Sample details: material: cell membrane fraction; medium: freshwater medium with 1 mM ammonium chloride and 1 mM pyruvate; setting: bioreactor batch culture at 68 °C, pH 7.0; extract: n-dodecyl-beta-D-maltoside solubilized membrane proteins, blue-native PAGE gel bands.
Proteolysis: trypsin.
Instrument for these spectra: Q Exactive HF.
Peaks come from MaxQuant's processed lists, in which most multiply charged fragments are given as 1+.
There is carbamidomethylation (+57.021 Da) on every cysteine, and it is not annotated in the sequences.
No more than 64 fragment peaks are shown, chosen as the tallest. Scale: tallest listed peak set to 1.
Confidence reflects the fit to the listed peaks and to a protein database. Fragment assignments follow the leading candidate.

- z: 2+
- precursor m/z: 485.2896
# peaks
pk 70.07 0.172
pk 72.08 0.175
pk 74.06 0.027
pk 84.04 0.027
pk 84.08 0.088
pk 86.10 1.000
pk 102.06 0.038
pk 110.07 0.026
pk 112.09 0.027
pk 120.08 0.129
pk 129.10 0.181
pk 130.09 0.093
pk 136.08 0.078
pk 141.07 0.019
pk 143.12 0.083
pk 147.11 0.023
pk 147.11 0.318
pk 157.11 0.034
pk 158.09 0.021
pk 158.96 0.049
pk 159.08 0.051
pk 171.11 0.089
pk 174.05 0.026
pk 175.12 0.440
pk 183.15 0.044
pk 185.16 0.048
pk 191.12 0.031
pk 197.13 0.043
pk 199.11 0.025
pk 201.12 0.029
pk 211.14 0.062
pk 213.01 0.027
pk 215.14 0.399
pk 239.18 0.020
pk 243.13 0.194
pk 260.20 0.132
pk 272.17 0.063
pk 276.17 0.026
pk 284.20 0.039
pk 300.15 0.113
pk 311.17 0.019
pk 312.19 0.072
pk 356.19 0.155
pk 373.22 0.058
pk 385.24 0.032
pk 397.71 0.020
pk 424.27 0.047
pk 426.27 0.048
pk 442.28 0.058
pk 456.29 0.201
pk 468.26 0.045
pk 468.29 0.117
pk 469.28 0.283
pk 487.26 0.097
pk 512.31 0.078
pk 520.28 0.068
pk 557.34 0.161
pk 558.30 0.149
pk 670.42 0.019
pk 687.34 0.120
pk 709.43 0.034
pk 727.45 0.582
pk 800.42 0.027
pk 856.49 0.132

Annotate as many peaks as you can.
175.12 [y1+ +R]; 456.29 [y4+ +PLA]; 557.34 [y5+ +T]; 670.42 [y6+ +L]; 727.45 [y7+ +G]; 856.49 [y8+ +E]; 243.13 [b2+ +LE]; 300.15 [b3+ +G]; 157.11 [y1-H2O+]; 158.09 [y1-NH3+]; 709.43 [y7-H2O+]; 215.14 [a2+]; 143.12 [internal GL-CO]; 171.11 [internal GL]; 183.15 [internal PL-CO]; 199.11 [internal TP]; 211.14 [internal PL]; 70.07 [P immonium]; 74.06 [T immonium]; 84.04 [E-H2O immonium]; 86.10 [L/I immonium]; 102.06 [E immonium]; 112.09 [R-NH3 immonium]

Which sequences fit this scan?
{"LEGLTPLAR": "99%"}

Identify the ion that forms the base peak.
Ion: L/I immonium. m/z: 86.10. Corresponds to the immonium ion of leucine or isoleucine.

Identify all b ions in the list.
b2 and b3.